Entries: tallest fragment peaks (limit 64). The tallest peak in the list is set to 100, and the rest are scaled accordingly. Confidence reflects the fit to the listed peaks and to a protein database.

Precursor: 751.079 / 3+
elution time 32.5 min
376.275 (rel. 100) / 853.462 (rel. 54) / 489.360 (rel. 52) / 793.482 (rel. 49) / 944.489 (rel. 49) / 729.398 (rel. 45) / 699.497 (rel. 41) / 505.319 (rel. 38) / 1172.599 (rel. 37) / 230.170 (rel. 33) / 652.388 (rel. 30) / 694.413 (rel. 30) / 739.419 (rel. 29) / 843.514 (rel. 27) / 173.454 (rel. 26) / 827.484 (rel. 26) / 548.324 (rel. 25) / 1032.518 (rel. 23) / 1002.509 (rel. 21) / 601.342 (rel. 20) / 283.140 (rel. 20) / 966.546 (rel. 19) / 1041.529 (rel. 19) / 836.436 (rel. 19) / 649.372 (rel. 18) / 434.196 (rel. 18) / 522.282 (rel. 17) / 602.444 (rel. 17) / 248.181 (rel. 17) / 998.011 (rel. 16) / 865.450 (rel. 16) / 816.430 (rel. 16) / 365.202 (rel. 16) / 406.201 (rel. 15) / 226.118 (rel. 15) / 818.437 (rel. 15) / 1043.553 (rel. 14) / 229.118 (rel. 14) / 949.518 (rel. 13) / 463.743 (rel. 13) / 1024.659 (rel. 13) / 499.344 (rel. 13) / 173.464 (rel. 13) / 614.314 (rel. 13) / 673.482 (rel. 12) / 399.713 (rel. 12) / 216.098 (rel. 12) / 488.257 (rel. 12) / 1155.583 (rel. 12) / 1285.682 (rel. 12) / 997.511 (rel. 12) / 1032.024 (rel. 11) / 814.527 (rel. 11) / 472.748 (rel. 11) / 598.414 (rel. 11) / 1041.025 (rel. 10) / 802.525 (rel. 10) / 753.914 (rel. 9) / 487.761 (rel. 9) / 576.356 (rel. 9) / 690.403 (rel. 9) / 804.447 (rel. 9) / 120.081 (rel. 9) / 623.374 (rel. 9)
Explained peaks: y1 376.275, y2 505.319, y3 652.388, y4 739.419, y5 853.462, y6 966.546, b2 488.257, b3 601.342, b4 729.398, b5 816.430, b6 944.489, b7 1043.553, b8 1172.599, b9 1285.682, y5-NH3 836.436, y6-NH3 949.518, b8-NH3 1155.583, imm F 120.081, tag ion 230.170
Assignment: (tmt)-EELQSQVELLNSFEK(tmt)
Assignment confidence: firm, 99%
Elemental formula: C94[13C]8H165N21[15N]2O33
Theoretical neutral mass: 2250.2149 Da
Matched intensity: 42%
Bonds covered: 13 of 14
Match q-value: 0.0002
Protein: Tripeptidyl-peptidase 2 (TPP2, P29144)
Location: 172-186
Taxon: Homo sapiens
Measured neutral mass: 2250.215 Da
Stretches of unproven order: E1-E2

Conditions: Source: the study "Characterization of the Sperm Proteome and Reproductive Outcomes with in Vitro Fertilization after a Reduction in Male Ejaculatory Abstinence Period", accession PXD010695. Sample source (organism): Homo sapiens. Sample details: material: sperm from semen; clinical group: normal. Proteolysis: trypsin. Fragmentation: HCD; instrument: Orbitrap Fusion.